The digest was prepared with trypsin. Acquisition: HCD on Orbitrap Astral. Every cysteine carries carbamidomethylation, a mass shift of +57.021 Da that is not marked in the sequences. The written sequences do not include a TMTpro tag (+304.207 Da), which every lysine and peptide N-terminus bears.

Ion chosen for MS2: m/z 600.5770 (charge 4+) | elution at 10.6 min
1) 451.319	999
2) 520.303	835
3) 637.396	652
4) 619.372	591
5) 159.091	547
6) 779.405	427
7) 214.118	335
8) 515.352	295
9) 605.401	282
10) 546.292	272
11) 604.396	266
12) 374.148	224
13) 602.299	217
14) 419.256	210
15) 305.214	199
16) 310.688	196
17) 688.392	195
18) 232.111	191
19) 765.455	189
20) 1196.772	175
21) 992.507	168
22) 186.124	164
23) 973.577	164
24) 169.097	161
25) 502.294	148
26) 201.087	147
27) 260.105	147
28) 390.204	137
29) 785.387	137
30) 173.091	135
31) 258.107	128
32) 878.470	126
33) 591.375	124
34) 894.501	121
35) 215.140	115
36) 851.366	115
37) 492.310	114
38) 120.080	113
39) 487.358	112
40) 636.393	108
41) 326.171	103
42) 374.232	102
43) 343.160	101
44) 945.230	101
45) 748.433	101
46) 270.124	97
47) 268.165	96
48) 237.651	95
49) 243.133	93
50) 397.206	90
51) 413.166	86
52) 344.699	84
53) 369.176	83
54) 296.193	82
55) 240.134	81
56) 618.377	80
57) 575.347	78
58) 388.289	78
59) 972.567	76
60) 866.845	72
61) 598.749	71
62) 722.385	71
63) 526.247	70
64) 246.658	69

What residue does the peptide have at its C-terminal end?
K = lysine.

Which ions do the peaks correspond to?
451.32 -> y1 +K, 637.40 -> y2 +W, 765.46 -> y3 +Q, 894.50 -> y4 +E, 419.26 -> b1 +N, 520.30 -> b2 +T, 619.37 -> b3 +V, 779.41 -> b4 +C, 878.47 -> b5 +V, 992.51 -> b6 +N, 310.69 -> y2-17^2+, 748.43 -> y3-17, 502.29 -> b2-18, 492.31 -> a2, 591.38 -> a3, 173.09 -> int. TA, 186.12 -> int. VN-28, 201.09 -> int. AE, 214.12 -> int. VN, 215.14 -> int. LT, 232.11 -> int. VC-28, 243.13 -> int. EL, 258.11 -> int. EQ, 260.11 -> int. VC, 343.16 -> int. NVE, 374.15 -> int. CVN, 159.09 -> immonium W, 305.21 -> cleaved tag

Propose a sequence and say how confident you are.
NTVCVNVELTAEQWK
How sure: confident
Also possible: nothing close